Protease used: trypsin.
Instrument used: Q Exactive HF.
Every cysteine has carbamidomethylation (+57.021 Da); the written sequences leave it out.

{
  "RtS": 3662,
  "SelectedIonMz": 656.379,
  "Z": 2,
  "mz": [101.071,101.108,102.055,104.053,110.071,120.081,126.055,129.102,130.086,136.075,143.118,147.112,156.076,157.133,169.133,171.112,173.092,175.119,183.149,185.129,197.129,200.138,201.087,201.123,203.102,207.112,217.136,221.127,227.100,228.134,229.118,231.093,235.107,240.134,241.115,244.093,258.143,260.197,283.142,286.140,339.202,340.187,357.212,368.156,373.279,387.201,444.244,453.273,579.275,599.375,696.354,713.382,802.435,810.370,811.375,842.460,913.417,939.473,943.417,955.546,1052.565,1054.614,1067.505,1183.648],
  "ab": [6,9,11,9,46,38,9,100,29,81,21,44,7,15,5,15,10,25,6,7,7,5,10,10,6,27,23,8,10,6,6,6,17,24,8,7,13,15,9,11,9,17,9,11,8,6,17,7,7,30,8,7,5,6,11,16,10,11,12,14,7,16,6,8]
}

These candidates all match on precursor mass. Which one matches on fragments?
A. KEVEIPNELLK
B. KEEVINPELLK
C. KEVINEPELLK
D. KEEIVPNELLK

The answer is C, KEVINEPELLK. Matched b and y fragment ions: 10 for A, 11 for B, 13 for C and 9 for D.

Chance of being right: 99%
Ion assignments: 129.102 -> y1-H2O | 147.112 -> y1 | 599.375 -> y5 | 130.086 -> y1-NH3 | 240.134 -> b2-H2O | 340.187 -> b3-NH3 | 842.460 -> y7 | 1054.614 -> y9 | 260.197 -> y2 | 955.546 -> y8 | 258.143 -> b2 | 939.473 -> b8 | 102.055 -> imm(E) | 101.108 -> a1 | 339.202 -> b3-H2O | 357.212 -> b3 | 1183.648 -> y10 | 696.354 -> b6-NH3 | 373.279 -> y3 | 241.115 -> b2-NH3 | 453.273 -> b4-NH3 | 713.382 -> b6 | 1052.565 -> b9